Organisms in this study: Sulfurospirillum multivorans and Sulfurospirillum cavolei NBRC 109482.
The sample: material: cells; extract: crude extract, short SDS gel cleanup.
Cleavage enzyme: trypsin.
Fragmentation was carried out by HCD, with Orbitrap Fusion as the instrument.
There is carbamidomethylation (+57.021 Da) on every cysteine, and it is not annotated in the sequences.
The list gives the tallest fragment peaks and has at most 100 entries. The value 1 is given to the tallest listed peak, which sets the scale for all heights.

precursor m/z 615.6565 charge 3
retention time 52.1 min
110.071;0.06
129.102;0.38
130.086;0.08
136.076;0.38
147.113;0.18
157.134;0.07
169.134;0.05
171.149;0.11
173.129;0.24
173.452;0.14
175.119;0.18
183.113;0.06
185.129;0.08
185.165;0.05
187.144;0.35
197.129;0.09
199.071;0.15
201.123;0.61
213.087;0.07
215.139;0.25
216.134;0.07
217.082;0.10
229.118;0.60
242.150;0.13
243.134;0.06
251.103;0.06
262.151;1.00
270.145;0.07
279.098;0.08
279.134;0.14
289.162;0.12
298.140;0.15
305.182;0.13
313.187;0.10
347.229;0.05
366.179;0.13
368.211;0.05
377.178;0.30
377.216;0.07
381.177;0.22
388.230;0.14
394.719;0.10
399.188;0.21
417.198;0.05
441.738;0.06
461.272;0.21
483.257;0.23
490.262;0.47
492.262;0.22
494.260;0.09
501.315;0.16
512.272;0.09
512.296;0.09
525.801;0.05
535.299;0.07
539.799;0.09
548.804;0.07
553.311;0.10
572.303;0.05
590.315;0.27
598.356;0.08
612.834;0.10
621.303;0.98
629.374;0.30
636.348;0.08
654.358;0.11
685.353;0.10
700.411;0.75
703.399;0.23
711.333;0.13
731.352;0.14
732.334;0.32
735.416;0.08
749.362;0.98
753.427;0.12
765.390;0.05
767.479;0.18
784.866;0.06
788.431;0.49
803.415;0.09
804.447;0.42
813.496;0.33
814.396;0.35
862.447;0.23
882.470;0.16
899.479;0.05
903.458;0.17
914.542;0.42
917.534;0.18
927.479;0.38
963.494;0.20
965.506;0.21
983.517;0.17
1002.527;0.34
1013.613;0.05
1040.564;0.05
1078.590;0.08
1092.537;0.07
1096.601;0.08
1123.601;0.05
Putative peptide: SKHSITVETLQMIDSR (0.99)
Formula: C77H133N23O27S
Calculated monoisotopic mass: 1843.9462 Da
Matched intensity: 38%
Measured neutral mass: 1843.948 Da
Residues whose order the peaks leave open: S1-K2, H3-I5
Peak assignments: 110.07 [imm H], 175.12 [y1], 216.13 [b2], 262.15 [y2], 366.18 [y6-H2O^2], 368.21 [b7-H2O^2], 377.18 [y3], 377.22 [b7^2], 441.74 [b8^2], 483.26 [b9-H2O^2], 490.26 [y4], 492.26 [b9^2], 535.30 [b5-H2O], 539.80 [b10-H2O^2], 548.80 [b10^2], 553.31 [b5], 612.83 [b11^2], 621.30 [y5], 636.35 [b6-H2O], 654.36 [b6], 731.35 [y6-H2O], 732.33 [y6-NH3], 735.42 [b7-H2O], 749.36 [y6], 753.43 [b7], 862.45 [y7], 882.47 [b8], 963.49 [y8], 965.51 [b9-H2O], 983.52 [b9], 1078.59 [b10-H2O], 1092.54 [y9], 1096.60 [b10]